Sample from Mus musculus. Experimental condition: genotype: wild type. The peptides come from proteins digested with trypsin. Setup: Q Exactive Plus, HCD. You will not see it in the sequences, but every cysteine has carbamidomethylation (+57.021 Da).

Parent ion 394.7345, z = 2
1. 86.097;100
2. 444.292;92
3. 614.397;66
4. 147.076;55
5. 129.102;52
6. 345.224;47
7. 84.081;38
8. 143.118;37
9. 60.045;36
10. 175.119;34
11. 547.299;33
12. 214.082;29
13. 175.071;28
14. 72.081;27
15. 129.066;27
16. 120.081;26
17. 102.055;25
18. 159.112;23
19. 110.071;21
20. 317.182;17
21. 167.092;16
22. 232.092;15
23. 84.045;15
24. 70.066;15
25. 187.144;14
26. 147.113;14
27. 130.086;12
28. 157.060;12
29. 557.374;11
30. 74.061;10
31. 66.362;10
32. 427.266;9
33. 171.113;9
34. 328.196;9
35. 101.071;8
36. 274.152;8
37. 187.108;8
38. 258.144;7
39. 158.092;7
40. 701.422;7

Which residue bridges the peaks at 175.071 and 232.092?
Measured gap 57.021 versus residue mass 57.021: a match to glycine (G).

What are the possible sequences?
SSGIVGIR, near certain, 99%

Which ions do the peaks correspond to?
86.10 imm(L/I), 444.29 y(4), 614.40 y(6), 147.08 a(2), 345.22 y(3), 143.12 internal GI-CO, 60.05 a(1), 175.12 y(1), 214.08 b(3)-H2O, 175.07 b(2), 72.08 imm(V), 232.09 b(3), 157.06 b(2)-H2O, 557.37 y(5), 427.27 y(4)-NH3, 171.11 internal GI, 328.20 y(3)-NH3, 258.14 internal SGI, 158.09 y(1)-NH3, 701.42 y(7)